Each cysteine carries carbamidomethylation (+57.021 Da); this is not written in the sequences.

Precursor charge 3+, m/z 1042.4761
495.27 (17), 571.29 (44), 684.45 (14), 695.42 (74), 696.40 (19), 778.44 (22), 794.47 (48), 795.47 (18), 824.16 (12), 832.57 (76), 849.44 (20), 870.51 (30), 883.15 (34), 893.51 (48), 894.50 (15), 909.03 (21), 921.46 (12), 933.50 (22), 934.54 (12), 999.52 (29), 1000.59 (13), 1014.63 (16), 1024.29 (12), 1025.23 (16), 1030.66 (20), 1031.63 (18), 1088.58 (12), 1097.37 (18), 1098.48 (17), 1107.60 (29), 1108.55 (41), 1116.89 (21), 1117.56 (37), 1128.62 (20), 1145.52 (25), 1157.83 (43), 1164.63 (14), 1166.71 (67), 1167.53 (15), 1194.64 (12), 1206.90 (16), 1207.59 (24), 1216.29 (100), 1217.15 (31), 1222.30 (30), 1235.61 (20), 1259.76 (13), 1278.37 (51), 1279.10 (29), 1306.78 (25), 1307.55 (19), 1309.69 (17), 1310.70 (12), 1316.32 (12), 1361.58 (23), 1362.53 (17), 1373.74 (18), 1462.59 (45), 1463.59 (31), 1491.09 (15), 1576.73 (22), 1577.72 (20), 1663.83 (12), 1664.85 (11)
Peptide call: DIYDIAGHEMTDTPQESDDVVVSINSFK - 90%
Chemical formula: C134H205N33O51S
Matched intensity: 48%
Backbone bonds with an ion: 10 of 27
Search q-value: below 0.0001
Organism: Magallana gigas
Precursor neutral mass: 3124.406 Da
Order not fixed by the main ion series: D1-M10, T11-D12, P14-E16, S17-D18, D19-V20, N25-K28
Peak annotations: y(4)+ = 495.27, y(6)+ = 695.42, y(6)+ isotope = 696.40, y(7)+ = 794.47, y(7)+ isotope = 795.47, y(15)++ = 832.57, y(16)++ = 883.15, y(8)+ = 893.51, y(8)+ isotope = 894.50, b(16)++ = 909.03, y(10)+ = 1107.60, b(20)++ = 1116.89, b(10)+ = 1145.52, b(21)++ = 1166.71, b(22)++ = 1216.29, b(23)++ = 1259.76, y(12)+ = 1309.69, y(12)+ isotope = 1310.70, b(24)++ = 1316.32, b(12)+ = 1361.58, b(12)+ isotope = 1362.53, b(13)+ = 1462.59, b(13)+ isotope = 1463.59, y(15)+ = 1663.83, y(15)+ isotope = 1664.85

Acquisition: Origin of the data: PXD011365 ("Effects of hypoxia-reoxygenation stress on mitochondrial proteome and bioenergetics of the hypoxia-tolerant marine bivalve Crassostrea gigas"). Sampled organism(s): Magallana gigas. The sample: material: gill mitochondria; extract: phosphoprotein-enriched mitochondrial proteins. For digestion, trypsin was used. Low-resolution MS/MS; allow 0.5 m/z on fragment masses.